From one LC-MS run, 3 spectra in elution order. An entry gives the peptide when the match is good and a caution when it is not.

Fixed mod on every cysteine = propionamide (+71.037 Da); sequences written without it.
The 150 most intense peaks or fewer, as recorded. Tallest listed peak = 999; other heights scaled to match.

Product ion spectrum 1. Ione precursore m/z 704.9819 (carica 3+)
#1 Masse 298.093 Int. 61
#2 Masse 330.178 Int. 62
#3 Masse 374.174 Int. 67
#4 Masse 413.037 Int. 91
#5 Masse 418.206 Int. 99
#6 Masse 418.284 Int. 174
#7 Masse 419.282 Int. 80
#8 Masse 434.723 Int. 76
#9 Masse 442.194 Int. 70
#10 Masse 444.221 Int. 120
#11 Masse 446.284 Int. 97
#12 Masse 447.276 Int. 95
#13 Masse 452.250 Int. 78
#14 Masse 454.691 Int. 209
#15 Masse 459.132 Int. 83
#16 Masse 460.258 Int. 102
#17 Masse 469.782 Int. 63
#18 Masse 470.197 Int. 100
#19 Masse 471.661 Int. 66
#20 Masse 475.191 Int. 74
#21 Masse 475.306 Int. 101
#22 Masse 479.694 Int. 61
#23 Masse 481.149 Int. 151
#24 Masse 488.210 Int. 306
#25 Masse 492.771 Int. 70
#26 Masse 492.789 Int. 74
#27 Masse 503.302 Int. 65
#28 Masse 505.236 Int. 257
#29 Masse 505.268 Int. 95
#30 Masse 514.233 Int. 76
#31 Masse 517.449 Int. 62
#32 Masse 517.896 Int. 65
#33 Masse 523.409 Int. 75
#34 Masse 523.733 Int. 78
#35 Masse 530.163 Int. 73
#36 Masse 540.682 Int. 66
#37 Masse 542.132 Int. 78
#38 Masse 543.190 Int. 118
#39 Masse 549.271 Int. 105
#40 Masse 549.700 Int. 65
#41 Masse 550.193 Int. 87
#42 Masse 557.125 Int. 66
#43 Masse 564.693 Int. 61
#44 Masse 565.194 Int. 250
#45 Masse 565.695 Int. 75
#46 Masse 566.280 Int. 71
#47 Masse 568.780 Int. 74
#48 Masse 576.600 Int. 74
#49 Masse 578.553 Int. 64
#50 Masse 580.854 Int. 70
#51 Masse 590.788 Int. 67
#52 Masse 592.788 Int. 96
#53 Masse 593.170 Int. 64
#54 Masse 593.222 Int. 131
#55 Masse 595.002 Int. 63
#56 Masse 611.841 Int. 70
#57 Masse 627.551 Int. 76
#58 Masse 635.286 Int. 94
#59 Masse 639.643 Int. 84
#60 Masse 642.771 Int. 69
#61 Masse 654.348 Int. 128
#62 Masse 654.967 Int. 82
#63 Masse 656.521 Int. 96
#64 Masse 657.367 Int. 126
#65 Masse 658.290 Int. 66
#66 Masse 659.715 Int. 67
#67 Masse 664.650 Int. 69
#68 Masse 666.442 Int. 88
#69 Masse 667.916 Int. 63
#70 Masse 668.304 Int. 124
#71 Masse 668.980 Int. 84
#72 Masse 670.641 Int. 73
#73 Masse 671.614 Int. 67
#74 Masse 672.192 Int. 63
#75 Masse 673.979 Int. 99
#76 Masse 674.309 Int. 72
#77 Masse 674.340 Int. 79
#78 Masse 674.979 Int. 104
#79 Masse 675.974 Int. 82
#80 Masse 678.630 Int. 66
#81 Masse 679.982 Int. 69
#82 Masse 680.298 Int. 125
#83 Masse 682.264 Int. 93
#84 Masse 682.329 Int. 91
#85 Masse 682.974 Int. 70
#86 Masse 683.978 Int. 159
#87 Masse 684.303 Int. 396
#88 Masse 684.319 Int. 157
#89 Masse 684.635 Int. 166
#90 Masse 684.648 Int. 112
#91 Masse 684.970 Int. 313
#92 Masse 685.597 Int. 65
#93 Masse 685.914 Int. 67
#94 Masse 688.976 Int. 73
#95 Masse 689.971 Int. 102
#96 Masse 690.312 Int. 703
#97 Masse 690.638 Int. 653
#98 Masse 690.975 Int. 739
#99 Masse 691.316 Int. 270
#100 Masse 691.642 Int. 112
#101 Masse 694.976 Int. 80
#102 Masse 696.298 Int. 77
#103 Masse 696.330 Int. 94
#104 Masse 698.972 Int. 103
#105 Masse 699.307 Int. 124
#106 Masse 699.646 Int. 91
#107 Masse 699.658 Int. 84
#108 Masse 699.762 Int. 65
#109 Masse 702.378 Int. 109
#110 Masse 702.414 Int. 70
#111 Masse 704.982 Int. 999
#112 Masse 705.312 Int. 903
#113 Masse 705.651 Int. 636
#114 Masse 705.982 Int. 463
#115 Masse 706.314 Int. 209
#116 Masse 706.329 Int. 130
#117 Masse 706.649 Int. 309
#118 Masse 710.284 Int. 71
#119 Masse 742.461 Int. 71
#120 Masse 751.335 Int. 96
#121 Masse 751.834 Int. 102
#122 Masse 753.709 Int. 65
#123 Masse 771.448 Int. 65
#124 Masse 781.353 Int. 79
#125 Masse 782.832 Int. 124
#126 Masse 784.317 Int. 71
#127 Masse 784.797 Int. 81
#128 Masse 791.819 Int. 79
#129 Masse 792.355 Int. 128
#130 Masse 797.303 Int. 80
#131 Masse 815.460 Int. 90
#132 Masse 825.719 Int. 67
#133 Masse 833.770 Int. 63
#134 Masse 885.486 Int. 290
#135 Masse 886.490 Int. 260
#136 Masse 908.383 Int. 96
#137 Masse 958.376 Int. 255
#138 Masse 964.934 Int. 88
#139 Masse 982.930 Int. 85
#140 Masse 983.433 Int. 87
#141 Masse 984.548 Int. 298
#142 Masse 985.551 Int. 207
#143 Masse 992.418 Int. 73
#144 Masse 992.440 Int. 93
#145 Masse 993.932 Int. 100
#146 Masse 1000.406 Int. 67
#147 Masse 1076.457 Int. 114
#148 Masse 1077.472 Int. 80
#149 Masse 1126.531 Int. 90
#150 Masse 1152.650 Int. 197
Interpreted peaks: 549.271 y5 | 696.298 y6 | 481.149 y8^2+ | 565.194 y10^2+ | 446.284 b4 | 503.302 b5 | 657.367 b7 | 885.486 b9 | 984.548 b10 | 492.771 b10^2+ | 1152.650 b12 | 782.832 b15^2+ | 444.221 y4-H2O | 797.303 y15-NH3^2+ | 418.284 a4 | 475.306 a5 | 698.972 precursor-H2O^3+ | 704.982 precursor^3+ | 565.695 y10^2+ isotope | 699.307 precursor-H2O^3+ isotope | 699.646 precursor-H2O^3+ 2nd isotope | 705.312 precursor^3+ isotope | 705.651 precursor^3+ 2nd isotope | 705.982 precursor^3+ 3rd isotope | 886.490 b9 isotope | 985.551 b10 isotope
Proposed peptide: KGFIGPGIDVPAPDM(+15.99)STGER with an iron(III) ion in place of three protons (+52.911 Da); the site is not settled (35%)

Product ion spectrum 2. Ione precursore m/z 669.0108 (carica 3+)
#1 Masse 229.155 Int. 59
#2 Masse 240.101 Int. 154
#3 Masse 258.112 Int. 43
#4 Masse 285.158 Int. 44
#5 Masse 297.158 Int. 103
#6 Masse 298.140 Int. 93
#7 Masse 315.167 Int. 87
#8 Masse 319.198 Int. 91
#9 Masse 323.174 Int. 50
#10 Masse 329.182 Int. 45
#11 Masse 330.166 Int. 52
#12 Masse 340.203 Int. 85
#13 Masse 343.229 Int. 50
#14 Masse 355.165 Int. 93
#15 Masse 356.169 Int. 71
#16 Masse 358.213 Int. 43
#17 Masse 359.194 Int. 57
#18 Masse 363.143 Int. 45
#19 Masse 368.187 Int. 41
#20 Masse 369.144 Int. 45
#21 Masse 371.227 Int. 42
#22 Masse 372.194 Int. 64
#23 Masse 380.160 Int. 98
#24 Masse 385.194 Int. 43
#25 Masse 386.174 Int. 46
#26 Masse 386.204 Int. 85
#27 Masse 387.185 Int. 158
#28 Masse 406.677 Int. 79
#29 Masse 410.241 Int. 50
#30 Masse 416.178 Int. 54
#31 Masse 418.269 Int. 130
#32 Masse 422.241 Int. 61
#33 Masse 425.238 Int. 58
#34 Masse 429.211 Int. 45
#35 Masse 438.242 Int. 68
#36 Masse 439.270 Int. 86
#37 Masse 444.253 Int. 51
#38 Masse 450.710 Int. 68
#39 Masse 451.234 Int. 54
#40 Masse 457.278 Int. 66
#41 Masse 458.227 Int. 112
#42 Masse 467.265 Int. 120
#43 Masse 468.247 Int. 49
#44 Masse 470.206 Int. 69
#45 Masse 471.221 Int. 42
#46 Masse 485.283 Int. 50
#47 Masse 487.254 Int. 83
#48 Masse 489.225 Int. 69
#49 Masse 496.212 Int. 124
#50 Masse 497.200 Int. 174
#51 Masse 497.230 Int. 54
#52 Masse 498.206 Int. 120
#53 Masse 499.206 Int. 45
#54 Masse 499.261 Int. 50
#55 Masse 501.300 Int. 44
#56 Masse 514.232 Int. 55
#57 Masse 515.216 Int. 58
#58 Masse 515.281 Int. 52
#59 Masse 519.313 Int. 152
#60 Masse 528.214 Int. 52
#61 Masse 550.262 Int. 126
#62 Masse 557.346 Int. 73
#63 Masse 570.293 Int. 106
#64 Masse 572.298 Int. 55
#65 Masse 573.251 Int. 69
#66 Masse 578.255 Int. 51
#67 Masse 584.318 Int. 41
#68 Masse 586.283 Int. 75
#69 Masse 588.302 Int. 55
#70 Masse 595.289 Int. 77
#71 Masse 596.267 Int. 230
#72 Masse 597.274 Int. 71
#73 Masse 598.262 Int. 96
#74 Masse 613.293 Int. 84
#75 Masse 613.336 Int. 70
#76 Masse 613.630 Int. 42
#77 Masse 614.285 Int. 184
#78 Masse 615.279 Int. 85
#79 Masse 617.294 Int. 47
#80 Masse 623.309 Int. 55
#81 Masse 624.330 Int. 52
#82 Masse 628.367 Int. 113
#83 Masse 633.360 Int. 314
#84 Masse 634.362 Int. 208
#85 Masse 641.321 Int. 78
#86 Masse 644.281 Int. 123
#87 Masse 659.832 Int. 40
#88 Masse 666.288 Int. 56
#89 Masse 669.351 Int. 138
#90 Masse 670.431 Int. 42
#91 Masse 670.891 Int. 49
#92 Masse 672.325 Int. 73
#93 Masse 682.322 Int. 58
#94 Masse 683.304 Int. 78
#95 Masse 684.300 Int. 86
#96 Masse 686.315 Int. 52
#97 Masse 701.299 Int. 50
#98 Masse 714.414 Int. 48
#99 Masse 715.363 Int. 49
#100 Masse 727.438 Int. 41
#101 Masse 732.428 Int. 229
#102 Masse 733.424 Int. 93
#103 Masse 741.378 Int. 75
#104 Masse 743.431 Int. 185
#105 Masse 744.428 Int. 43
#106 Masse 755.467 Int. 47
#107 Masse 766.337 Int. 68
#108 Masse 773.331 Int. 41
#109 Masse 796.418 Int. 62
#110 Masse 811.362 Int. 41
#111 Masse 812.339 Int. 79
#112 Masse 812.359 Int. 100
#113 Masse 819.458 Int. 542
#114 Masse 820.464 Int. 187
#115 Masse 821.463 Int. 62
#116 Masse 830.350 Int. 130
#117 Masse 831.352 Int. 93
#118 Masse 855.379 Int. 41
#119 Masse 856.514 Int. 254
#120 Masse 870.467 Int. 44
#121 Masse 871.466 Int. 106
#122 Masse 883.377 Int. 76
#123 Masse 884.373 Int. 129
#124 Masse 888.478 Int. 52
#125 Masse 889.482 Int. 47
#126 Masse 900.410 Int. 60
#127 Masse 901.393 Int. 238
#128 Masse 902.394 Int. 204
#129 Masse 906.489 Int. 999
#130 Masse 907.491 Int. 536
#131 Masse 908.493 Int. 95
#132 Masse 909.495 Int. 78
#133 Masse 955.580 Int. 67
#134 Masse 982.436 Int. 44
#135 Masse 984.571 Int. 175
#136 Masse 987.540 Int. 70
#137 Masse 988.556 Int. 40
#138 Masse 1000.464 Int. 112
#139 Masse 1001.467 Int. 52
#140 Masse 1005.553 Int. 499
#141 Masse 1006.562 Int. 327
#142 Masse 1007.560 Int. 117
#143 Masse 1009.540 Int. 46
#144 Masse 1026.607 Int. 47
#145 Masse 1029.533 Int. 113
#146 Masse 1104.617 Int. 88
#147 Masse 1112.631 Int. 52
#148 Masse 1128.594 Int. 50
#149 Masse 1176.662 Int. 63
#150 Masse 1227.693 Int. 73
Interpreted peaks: 319.198 y3 | 418.269 y4 | 519.313 y5 | 633.360 y6 | 732.428 y7 | 819.458 y8 | 410.241 y8^2+ | 906.489 y9 | 1005.553 y10 | 1104.617 y11 | 258.112 b2 | 515.216 b5 | 614.285 b6 | 701.299 b7 | 830.350 b8 | 901.393 b9 | 1000.464 b10 | 501.300 y5-H2O | 714.414 y7-H2O | 888.478 y9-H2O | 987.540 y10-H2O | 240.101 b2-H2O | 497.200 b5-H2O | 596.267 b6-H2O | 683.304 b7-H2O | 812.339 b8-H2O | 883.377 b9-H2O | 884.373 b9-NH3 | 982.436 b10-H2O | 586.283 a6 | 297.158 VNT-H2O internal | 315.167 VNT internal | 386.204 NTVA internal | 498.206 b5-H2O isotope | 499.206 b5-H2O 2nd isotope | 597.274 b6-H2O isotope | 634.362 y6 isotope | 820.464 y8 isotope | 821.463 y8 2nd isotope | 831.352 b8 isotope | 889.482 y9-H2O isotope | 902.394 b9 isotope | 907.491 y9 isotope | 908.493 y9 2nd isotope | 909.495 y9 3rd isotope | 1001.467 b10 isotope | 1006.562 y10 isotope | 1007.560 y10 2nd isotope
Proposed peptide: EQAN(+0.98)AVSEAVVSSVNTVATK (75%)

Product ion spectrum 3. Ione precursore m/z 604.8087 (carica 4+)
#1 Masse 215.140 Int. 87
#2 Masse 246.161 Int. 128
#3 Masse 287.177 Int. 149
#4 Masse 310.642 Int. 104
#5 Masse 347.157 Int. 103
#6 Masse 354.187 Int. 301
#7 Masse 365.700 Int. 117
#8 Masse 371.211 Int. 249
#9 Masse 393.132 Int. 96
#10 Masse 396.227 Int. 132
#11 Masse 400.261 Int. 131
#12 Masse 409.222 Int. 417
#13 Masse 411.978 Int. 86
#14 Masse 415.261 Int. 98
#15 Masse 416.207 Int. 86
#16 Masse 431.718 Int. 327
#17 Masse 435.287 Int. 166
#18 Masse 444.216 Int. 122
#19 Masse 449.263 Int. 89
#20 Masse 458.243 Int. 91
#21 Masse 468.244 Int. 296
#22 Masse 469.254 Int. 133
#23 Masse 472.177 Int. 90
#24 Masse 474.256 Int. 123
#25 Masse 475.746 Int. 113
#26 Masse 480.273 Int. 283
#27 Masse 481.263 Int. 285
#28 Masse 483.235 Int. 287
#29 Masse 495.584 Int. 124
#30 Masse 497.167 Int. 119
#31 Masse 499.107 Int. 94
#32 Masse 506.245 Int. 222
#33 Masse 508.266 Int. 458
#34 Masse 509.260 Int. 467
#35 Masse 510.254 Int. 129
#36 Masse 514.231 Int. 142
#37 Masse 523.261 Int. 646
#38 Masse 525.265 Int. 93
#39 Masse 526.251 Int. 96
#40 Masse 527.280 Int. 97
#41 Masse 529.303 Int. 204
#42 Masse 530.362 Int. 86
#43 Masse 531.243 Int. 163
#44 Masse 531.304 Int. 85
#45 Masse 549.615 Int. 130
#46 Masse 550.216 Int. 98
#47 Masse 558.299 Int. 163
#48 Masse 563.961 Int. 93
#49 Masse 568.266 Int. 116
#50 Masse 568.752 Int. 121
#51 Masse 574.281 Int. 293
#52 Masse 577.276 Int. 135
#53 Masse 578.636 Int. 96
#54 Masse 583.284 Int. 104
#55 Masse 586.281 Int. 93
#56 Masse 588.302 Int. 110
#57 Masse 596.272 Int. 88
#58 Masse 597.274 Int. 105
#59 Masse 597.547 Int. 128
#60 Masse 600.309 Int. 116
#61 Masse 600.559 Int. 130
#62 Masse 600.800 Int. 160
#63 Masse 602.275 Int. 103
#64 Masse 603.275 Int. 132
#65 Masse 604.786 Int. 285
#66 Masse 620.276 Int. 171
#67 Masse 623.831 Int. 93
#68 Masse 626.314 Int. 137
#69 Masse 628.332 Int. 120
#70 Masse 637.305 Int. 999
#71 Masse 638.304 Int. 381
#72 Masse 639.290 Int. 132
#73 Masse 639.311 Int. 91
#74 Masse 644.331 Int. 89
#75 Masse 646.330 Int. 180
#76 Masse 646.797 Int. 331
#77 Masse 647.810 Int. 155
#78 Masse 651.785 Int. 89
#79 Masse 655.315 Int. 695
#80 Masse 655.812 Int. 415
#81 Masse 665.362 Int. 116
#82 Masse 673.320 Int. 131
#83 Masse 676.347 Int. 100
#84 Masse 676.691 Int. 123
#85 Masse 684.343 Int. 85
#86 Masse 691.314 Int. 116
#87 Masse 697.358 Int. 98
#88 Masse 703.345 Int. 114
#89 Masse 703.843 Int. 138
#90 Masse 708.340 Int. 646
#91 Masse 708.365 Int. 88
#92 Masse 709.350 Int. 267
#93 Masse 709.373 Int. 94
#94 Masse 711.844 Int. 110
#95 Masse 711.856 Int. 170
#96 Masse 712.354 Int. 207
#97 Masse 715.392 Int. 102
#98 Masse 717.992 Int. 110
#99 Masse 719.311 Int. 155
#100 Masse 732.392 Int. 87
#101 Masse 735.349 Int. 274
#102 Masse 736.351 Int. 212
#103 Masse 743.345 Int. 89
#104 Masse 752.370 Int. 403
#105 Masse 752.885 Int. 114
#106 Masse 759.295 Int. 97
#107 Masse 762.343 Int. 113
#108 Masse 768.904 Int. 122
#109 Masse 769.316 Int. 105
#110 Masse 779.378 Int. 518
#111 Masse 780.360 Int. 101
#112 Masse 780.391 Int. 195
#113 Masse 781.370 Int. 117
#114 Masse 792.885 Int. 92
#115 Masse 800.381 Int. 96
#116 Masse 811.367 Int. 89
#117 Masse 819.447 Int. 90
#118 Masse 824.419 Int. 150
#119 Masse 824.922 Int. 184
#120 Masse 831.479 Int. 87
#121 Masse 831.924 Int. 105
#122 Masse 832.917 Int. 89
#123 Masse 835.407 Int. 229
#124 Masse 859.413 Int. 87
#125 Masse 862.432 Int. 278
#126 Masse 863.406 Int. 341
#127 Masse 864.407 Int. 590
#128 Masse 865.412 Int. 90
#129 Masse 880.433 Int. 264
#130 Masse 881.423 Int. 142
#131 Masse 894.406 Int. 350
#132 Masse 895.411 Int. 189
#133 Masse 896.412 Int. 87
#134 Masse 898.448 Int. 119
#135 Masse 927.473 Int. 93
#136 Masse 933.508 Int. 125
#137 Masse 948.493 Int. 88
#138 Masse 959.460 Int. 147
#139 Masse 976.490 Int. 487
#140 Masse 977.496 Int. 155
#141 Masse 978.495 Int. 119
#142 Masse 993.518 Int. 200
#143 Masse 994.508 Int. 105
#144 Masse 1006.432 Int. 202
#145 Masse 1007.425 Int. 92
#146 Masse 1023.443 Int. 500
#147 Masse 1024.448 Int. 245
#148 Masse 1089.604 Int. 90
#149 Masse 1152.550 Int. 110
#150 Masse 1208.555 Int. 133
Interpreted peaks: 246.161 y2 | 409.222 y3 | 523.261 y4 | 637.305 y5 | 708.340 y6 | 779.378 y7 | 894.406 y8 | 1023.443 y9 | 1208.555 y11 | 655.315 y12^2+ | 711.856 y13^2+ | 676.347 y18^3+ | 752.370 b6 | 880.433 b7 | 993.518 b8 | 506.245 y4-NH3 | 620.276 y5-NH3 | 310.642 y5-NH3^2+ | 691.314 y6-NH3 | 762.343 y7-NH3 | 1006.432 y9-NH3 | 596.272 y11-NH3^2+ | 646.797 y12-NH3^2+ | 703.345 y13-NH3^2+ | 371.211 b3-H2O | 508.266 b4-H2O | 509.260 b4-NH3 | 735.349 b6-NH3 | 862.432 b7-H2O | 863.406 b7-NH3 | 431.718 b7-H2O^2+ | 976.490 b8-NH3 | 623.831 b11-H2O^2+ | 752.885 b13-NH3^2+ | 600.309 precursor-NH3^4+ | 215.140 IT internal | 468.244 PEQL internal | 600.559 precursor-NH3^4+ isotope | 638.304 y5 isotope | 639.311 y5 2nd isotope | 655.812 y12^2+ isotope | 703.843 y13-NH3^2+ isotope | 709.350 y6 isotope | 712.354 y13^2+ isotope | 736.351 b6-NH3 isotope | 864.407 b7-NH3 isotope | 865.412 b7-NH3 2nd isotope | 895.411 y8 isotope | 896.412 y8 2nd isotope | 977.496 b8-NH3 isotope | 978.495 b8-NH3 2nd isotope | 1024.448 y9 isotope
Proposed peptide: QLFHPEQLITGKEDAANNYAR picked at isotope +1 (90%)
Formula: C106H163N31O34 | Residues the ladder does not order: Q1-F3, H4-E6, G11-K12, A20-R21

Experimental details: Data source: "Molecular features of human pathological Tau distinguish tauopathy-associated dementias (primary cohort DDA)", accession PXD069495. In terms of species, the sample is from Homo sapiens. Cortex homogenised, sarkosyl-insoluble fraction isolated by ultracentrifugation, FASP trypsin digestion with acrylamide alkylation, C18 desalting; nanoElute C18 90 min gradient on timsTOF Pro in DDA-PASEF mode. Sample details: material: cerebral cortex; clinical group: Alzheimer disease; extract: sarkosyl-insoluble fraction. The protein sample was treated with trypsin for digestion. Acquisition was done on timsTOF Pro.